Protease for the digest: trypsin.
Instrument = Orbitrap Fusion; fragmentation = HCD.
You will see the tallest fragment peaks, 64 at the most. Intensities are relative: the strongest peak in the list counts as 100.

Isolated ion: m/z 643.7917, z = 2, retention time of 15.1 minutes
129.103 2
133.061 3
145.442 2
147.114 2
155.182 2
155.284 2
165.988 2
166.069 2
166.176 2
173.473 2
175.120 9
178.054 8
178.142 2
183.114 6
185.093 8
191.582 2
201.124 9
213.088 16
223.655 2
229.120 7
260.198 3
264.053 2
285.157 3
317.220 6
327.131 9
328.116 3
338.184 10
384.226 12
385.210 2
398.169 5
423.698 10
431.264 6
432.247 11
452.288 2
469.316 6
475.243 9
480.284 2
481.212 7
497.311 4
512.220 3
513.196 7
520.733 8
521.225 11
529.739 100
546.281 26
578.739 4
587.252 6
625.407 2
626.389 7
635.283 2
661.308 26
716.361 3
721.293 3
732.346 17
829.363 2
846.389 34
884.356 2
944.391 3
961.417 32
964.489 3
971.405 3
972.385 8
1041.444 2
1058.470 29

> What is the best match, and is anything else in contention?
LDPDNADAHYR - very high

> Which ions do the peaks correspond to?
175.120: y(1), 338.184: y(2), 475.243: y(3), 546.281: y(4), 661.308: y(5), 732.346: y(6), 846.389: y(7), 423.698: y(7)^2, 961.417: y(8), 481.212: y(8)^2, 1058.470: y(9), 529.739: y(9)^2, 587.252: y(10)^2, 229.120: b(2), 829.363: y(7)-NH3, 944.391: y(8)-NH3, 1041.444: y(9)-NH3, 520.733: y(9)-H2O^2, 521.225: y(9)-NH3^2, 578.739: y(10)-NH3^2, 201.124: a(2), 635.283: prec-NH3^2, 185.093: DP-CO internal, 213.088: DP internal, 327.131: PDN internal, 328.116: DPD internal, 398.169: PDNA internal, 513.196: PDNAD internal

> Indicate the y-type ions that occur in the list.
y1, y2, y3, y4, y5, y6, y7, y8, y9 and y10.

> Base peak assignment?
Ion: y(9)^2. m/z: 529.739. Corresponds to the last 9 residues (PDNADAHYR), charge 2+.